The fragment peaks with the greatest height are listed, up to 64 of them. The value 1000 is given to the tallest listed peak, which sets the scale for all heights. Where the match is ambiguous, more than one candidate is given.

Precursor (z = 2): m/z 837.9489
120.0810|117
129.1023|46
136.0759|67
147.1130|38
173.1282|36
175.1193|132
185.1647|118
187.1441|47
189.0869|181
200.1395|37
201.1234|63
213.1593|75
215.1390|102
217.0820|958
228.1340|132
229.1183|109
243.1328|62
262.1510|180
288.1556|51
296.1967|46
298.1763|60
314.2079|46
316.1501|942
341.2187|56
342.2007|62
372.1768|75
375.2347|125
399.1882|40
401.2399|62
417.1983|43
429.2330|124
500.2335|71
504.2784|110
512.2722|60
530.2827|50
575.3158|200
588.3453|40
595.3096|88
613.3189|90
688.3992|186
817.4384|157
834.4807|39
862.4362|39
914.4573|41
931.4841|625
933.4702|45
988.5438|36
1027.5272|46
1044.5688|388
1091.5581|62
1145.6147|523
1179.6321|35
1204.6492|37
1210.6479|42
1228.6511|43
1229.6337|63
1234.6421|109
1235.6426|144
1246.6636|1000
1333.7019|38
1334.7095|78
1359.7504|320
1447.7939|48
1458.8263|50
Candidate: SEVITTLNELAEISR - 99%
Mods: none | Mass error: -0.2 ppm | Cleavages seen: 13 of 14 | Precursor neutral mass: 1673.883 Da | Order taken from the database: S1-E2
Peak assignments:
120.0810|117 [?]
129.1023|46 [?]
136.0759|67 [?]
147.1130|38 [?]
173.1282|36 [internal-IS-28]
175.1193|132 [y1]
185.1647|118 [internal-VI-28]
187.1441|47 [internal-IT-28]
189.0869|181 [a2]
200.1395|37 [internal-LN-28]
201.1234|63 [internal-IS]
213.1593|75 [internal-VI]
215.1390|102 [internal-IT]
217.0820|958 [b2]
228.1340|132 [internal-LN]
229.1183|109 [internal-EV]
243.1328|62 [internal-EL]
262.1510|180 [y2]
288.1556|51 [a3]
296.1967|46 [internal-VIT-18]
298.1763|60 [?]
314.2079|46 [internal-VIT]
316.1501|942 [b3]
341.2187|56 [?]
342.2007|62 [internal-EVI]
372.1768|75 [?]
375.2347|125 [y3]
399.1882|40 [?]
401.2399|62 [a4]
417.1983|43 [?]
429.2330|124 [b4]
500.2335|71 [?]
504.2784|110 [y4]
512.2722|60 [b5-18]
530.2827|50 [b5]
575.3158|200 [y5]
588.3453|40 [?]
595.3096|88 [?]
613.3189|90 [b6-18]
688.3992|186 [y6]
817.4384|157 [y7]
834.4807|39 [?]
862.4362|39 [?]
914.4573|41 [y8-17]
931.4841|625 [y8]
933.4702|45 [?]
988.5438|36 [?]
1027.5272|46 [?]
1044.5688|388 [y9]
1091.5581|62 [?]
1145.6147|523 [y10]
1179.6321|35 [?]
1204.6492|37 [?]
1210.6479|42 [?]
1228.6511|43 [y11-18]
1229.6337|63 [y11-17]
1234.6421|109 [?]
1235.6426|144 [?]
1246.6636|1000 [y11]
1333.7019|38 [?]
1334.7095|78 [?]
1359.7504|320 [y12]
1447.7939|48 [?]
1458.8263|50 [y13]

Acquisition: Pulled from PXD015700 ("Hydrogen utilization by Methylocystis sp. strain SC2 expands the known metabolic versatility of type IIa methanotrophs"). Sampled organism(s): Methylocystis hydrogenophila. Sample details: strain: SC2; material: cells. The peptides come from proteins digested with trypsin. The mass spectrometer was Q Exactive.